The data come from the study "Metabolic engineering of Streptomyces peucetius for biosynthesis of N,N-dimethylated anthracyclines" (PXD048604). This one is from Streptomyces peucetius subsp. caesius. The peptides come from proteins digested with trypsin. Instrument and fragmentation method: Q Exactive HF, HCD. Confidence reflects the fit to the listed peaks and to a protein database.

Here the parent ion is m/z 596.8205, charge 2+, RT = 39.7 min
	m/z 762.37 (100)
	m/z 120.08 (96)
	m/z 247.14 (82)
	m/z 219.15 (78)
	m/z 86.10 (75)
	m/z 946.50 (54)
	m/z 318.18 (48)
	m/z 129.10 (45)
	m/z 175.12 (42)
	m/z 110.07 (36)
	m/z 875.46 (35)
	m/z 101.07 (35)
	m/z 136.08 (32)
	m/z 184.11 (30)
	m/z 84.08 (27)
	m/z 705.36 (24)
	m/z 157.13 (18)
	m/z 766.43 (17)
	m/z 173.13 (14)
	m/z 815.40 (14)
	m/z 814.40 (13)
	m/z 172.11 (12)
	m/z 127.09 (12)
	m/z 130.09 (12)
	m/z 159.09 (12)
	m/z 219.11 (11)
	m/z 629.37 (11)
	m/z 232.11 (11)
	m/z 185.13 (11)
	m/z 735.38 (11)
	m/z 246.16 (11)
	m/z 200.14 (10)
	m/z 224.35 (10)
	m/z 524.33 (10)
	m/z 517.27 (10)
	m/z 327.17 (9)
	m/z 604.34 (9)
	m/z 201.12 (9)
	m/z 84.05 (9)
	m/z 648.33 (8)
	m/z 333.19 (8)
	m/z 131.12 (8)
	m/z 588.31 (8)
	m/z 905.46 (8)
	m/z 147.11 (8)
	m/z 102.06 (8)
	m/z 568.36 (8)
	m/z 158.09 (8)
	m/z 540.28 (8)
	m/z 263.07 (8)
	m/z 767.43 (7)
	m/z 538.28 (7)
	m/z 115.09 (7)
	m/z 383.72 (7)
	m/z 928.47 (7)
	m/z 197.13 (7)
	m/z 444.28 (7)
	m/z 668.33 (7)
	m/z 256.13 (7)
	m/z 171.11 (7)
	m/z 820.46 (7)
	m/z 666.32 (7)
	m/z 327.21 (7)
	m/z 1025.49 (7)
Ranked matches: {"VFALGGSVEASR": "99%"}
Mods: none | Molecular formula: C52H85N15O17 | Mass error: +1.4 ppm | Explained intensity: 57% | Measured neutral mass: 1191.626 Da | Order taken from the database: V1-F2, S7-E9, A10-S11
Marked peaks: 175.12 (y1+), 333.19 (y3+), 648.33 (y6+), 705.36 (y7+), 762.37 (y8+), 875.46 (y9+), 946.50 (y10+), 247.14 (b2+), 318.18 (b3+), 158.09 (y1-NH3+), 538.28 (y11-H2O++), 219.15 (a2+), 588.31 (p-NH3++), 157.13 (internal-AL-CO), 171.11 (internal-LG), 185.13 (internal-AL), 219.11 (internal-FA), 84.05 (Imm-E-H2O), 86.10 (Imm-L/I), 102.06 (Imm-E), 120.08 (Imm-F)